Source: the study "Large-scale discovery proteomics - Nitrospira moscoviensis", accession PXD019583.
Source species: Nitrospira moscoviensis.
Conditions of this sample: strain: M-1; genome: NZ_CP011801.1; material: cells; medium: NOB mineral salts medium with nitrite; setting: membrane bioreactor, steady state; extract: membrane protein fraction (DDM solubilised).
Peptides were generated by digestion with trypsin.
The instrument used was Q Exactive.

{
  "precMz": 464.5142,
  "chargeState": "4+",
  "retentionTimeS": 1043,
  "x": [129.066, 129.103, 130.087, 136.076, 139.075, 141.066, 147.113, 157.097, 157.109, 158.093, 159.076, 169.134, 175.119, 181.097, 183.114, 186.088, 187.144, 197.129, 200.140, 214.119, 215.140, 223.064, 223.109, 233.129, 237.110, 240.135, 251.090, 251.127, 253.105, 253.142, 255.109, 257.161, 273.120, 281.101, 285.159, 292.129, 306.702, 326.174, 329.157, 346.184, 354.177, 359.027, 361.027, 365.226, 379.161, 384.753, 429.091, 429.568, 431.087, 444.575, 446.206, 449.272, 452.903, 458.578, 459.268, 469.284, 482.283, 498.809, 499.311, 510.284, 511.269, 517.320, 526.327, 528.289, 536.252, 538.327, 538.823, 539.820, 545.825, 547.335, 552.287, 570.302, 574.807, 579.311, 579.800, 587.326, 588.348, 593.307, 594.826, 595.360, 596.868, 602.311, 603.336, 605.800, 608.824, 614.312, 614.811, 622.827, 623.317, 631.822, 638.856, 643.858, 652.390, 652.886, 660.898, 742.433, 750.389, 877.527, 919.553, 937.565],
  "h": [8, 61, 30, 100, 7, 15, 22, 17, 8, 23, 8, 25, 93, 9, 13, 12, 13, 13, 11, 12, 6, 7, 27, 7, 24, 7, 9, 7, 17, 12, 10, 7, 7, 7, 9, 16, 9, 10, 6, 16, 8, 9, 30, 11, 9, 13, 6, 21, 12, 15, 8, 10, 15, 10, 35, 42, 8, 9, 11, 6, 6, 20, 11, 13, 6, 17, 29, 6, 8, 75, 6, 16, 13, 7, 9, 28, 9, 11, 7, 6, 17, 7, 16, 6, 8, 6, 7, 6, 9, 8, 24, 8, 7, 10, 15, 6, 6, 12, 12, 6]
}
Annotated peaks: {"imm Y": 136.076, "y1": 175.119, "y9++": 547.335, "a2": 129.103, "y9-NH3++": 538.823, "y1-NH3": 158.093, "b2": 157.097, "y10++": 596.868, "y9-H2O++": 538.327, "y11++": 660.898, "y6++": 384.753, "b3": 214.119, "int(GGA)": 186.088, "y4": 499.311, "y9+++": 365.226, "int(PVE)": 326.174, "y11-NH3++ 13C": 652.886, "y7++": 449.272, "int(SYQ)": 379.161, "b4": 285.159, "y8++": 498.809, "b5-H2O": 354.177, "y1-H2O": 157.109, "y4-NH3": 482.283, "a4": 257.161, "y11-NH3++": 652.390, "int(GGAS)": 273.120, "int(PVEIR)": 595.360, "y12++": 742.433}
Proposed peptide: VGGASYQVPVEIRPARR (99%)
Mods: none | Bond coverage: 12 of 16 | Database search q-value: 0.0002 | Protein: Small ribosomal subunit protein uS7 (rpsG, A0A0K2G9L3) | Residues: 80-96 | Observed mass: 1854.028 Da | Order taken from the database: V1-G2, I12-R13, P14-R16